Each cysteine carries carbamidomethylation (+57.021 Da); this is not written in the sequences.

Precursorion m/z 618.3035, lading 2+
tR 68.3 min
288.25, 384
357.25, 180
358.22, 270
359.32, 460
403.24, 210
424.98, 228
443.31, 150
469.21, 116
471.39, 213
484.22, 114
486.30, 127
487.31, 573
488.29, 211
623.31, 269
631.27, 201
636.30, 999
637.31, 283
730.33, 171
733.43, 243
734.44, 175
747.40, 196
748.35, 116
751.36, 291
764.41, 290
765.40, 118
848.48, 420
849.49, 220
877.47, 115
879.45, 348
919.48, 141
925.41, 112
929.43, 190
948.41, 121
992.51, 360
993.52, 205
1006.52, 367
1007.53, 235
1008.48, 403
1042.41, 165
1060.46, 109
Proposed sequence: NLEQQGYDIR
Reliability: 99%
Molecular formula: C52H82N16O19 | Theoretical neutral mass: 1234.5942 Da | Error: -1.4 ppm | Share of listed intensity explained: 22% | Cleavages seen: 6 of 9 | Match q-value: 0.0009 | Precursor neutral mass: 1234.592 Da | Order taken from the database: N1-L2, G6-Y7, I9-R10
Assignments: 1008.48 [y8], 288.25 [y2], 879.45 [y7], 751.36 [y6], 623.31 [y5], 403.24 [y3], 357.25 [b3], 948.41 [b8]

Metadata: Experimental condition: organism: Bdellovibrio bacteriovorus; material: cells; extract: sucrose gradient top fraction (soluble cytosolic proteins); method: LTQ Orbitrap Velos, CID, 120 min stepped gradient. The digest was prepared with trypsin. Ions fragmented via CID. Low-resolution MS/MS; allow 0.5 m/z on fragment masses.